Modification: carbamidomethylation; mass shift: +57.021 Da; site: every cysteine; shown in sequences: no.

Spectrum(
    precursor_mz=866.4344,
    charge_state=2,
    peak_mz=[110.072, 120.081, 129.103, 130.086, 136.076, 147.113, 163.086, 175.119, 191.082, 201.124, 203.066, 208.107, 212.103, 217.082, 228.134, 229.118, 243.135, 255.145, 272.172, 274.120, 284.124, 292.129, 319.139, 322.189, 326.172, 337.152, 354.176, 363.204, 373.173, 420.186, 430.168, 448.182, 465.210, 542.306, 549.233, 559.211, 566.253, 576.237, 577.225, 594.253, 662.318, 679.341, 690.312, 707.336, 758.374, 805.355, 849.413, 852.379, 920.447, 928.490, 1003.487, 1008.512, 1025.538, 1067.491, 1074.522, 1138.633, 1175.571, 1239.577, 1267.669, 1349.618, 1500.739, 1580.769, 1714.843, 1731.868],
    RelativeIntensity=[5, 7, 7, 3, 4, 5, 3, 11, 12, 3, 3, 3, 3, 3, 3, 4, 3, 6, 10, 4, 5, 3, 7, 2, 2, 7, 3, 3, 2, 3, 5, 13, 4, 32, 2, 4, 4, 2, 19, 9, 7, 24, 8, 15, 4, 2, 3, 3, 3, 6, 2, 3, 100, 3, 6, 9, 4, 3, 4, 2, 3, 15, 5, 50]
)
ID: KGEQEIPGLTDGNVPR and a sodium ion in place of a proton (+21.982 Da), position not fixed by the fragments
Posterior probability: 90%
Alternative assignments: none found
Measured neutral mass: 1730.854 Da
Assignments: y1 = 175.119; internal TD = 217.082; internal EI = 243.135; y2-NH3 = 255.145; y2 = 272.172; b3-H2O = 319.139; b3 = 337.152; b4-NH3 = 448.182; b4 = 465.210; y5 = 542.306; a5 = 566.253; b5-H2O = 576.237; b5-NH3 = 577.225; b5 = 594.253; a6 = 679.341; b6-NH3 = 690.312; b6 = 707.336; y7 = 758.374; y9 = 928.490; y10-NH3 = 1008.512; y10 = 1025.538; y11 = 1138.633; y12 = 1267.669; parent = 1731.868

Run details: Species in the dataset: Spodoptera frugiperda and Trichoplusia ni. The sample: strain: Sf21; material: cells; extract: tryptic peptides, high pH reversed-phase prefractionated; method: MaxQuant Andromeda peak list, HCD FTMS. For digestion, trypsin was used. Charge deconvolution was applied to those fragments whose charge was readable.